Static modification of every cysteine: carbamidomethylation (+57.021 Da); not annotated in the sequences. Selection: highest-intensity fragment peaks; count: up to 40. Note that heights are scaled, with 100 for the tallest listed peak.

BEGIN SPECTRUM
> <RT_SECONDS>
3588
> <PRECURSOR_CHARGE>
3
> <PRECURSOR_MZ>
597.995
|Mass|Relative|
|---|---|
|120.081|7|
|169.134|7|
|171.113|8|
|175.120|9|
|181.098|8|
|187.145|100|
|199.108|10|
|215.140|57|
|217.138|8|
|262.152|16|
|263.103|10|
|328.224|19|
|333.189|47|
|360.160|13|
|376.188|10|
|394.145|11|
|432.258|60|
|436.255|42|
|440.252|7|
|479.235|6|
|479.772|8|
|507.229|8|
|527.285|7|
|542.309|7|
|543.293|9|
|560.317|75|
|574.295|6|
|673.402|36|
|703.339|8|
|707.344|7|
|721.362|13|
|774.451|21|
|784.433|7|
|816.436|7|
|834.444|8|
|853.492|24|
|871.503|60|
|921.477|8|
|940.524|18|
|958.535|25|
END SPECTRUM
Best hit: TLLMDFLSPTLQVASR
Reliability: 99%
Elemental formula: C80H134N20O24S
Observed mass: 1790.963 Da
What each peak is:
F immonium 120.08
internal VA 171.11
y1 175.12
internal PT-H2O 181.10
a2 187.15
internal PT 199.11
b2 215.14
y2 262.15
internal DF 263.10
b3 328.22
y3 333.19
internal LMD 360.16
internal DFL 376.19
internal MDF 394.15
y4 432.26
y8++ 436.26
internal PTLQ 440.25
y9++ 479.77
internal LMDF 507.23
y5-H2O 542.31
y5-NH3 543.29
y5 560.32
b5 574.30
y6 673.40
b6 721.36
y7 774.45
b7-H2O 816.44
b7 834.44
y8-H2O 853.49
y8 871.50
b8 921.48
y9-H2O 940.52
y9 958.54

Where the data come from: The biological material was derived from Homo sapiens. Which fragmentation method? HCD.